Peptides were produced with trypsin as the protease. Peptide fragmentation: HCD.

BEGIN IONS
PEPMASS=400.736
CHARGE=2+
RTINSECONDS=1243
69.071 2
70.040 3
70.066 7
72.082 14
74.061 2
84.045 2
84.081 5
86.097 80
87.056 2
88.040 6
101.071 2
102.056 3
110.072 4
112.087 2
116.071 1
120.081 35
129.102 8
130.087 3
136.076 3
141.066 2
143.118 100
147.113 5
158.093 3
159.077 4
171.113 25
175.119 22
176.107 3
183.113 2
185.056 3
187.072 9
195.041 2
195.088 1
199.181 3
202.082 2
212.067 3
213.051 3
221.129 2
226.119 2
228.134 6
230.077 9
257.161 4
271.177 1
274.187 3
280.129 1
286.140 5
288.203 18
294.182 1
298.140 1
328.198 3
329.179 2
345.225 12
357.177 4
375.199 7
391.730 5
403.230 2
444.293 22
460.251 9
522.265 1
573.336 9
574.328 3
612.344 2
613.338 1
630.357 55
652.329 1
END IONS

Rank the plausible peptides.
GLGEVAVR
Estimated confidence: secure

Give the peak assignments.
175.119 [y1], 274.187 [y2], 345.225 [y3], 444.293 [y4], 573.336 [y5], 630.357 [y6], 171.113 [b2], 228.134 [b3], 357.177 [b4], 158.093 [y1-NH3], 257.161 [y2-NH3], 328.198 [y3-NH3], 612.344 [y6-H2O], 143.118 [a2], 391.730 [p-H2O^2+], 159.077 [internal-GE-CO], 187.072 [internal-GE], 286.140 [internal-GEV], 72.082 [imm(V)], 84.045 [imm(E-H2O)], 86.097 [imm(L/I)], 102.056 [imm(E)], 112.087 [imm(R-NH3)]

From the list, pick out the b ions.
b2, b3 and b4.